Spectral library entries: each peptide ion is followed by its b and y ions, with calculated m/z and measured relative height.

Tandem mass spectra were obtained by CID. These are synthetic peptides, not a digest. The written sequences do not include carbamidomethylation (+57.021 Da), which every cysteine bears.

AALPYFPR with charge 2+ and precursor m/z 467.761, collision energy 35
143.081 : 1 "b_2"; 175.119 : 1 "y_1"; 256.166 : 26 "b_3"; 272.172 : 2 "y_2"; 291.655 : 1 "y_4^2+"; 340.182 : 71 "y_5^2+"; 353.218 : 1 "b_4"; 396.724 : 50 "y_6^2+"
419.240 : 2 "y_3"; 432.242 : 1 "y_7^2+"; 516.282 : 1 "b_5"; 582.303 : 2 "y_4"; 663.350 : 2 "b_6"; 679.356 : 100 "y_5"; 760.403 : 1 "b_7"; 792.440 : 3 "y_6"
863.477 : 1 "y_7"

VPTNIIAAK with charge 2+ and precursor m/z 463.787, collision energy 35
147.113 : 1 "y_1"; 197.128 : 4 "b_2"; 201.639 : 1 "y_4^2+"; 218.150 : 1 "y_2"; 258.181 : 1 "y_5^2+"; 289.187 : 2 "y_3"; 298.176 : 1 "b_3"; 315.203 : 1 "y_6^2+"
365.727 : 2 "y_7^2+"; 402.271 : 3 "y_4"; 412.219 : 1 "b_4"; 414.253 : 100 "y_8^2+"; 515.355 : 2 "y_5"; 525.303 : 1 "b_5"; 629.398 : 3 "y_6"; 638.387 : 1 "b_6"
709.424 : 1 "b_7"; 730.446 : 15 "y_7"; 780.461 : 1 "b_8"; 827.499 : 8 "y_8"

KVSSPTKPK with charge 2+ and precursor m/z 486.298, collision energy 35
147.113 : 6 "y_1"; 228.171 : 16 "b_2"; 237.158 : 1 "y_4^2+"; 244.166 : 24 "y_2"; 250.147 : 1 "b_5^2+"; 315.203 : 6 "b_3"; 329.200 : 4 "y_6^2+"; 364.719 : 2 "b_7^2+"
372.261 : 12 "y_3"; 372.716 : 12 "y_7^2+"; 402.235 : 10 "b_4"; 413.245 : 12 "b_8^2+"; 422.250 : 38 "y_8^2+"; 499.287 : 2 "b_5"; 570.361 : 20 "y_5"; 600.335 : 10 "b_6"
657.393 : 16 "y_6"; 728.430 : 39 "b_7"; 744.425 : 100 "y_7"; 825.483 : 16 "b_8"; 843.493 : 59 "y_8"